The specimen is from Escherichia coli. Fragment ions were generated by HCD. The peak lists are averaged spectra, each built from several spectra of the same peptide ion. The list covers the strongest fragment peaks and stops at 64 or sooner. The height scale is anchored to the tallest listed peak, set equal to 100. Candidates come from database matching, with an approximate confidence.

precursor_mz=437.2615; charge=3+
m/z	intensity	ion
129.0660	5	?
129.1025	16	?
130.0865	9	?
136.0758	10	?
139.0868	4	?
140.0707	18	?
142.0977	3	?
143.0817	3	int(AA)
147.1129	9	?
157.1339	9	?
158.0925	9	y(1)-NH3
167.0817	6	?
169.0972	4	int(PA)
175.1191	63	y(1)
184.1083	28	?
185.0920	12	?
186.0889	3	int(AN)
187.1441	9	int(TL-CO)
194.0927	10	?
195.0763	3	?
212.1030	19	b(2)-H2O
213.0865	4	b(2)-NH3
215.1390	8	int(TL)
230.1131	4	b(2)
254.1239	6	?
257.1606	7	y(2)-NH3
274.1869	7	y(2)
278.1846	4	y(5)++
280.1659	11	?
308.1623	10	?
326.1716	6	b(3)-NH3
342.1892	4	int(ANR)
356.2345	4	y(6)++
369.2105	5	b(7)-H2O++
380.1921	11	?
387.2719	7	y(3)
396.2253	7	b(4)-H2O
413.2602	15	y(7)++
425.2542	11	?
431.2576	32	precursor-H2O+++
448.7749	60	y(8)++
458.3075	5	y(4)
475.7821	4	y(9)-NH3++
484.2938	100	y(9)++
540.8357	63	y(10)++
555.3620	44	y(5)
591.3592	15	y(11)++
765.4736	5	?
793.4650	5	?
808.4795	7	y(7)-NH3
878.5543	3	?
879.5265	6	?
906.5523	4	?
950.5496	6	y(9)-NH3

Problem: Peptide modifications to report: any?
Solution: Negative.

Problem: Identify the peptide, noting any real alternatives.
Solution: QTLAANRPAIVR
Reliability: 0.99

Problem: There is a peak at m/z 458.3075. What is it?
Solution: Peak at m/z 458.3075, assigned y(4): the last 4 residues (AIVR), charge 1+.

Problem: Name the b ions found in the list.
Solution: b2.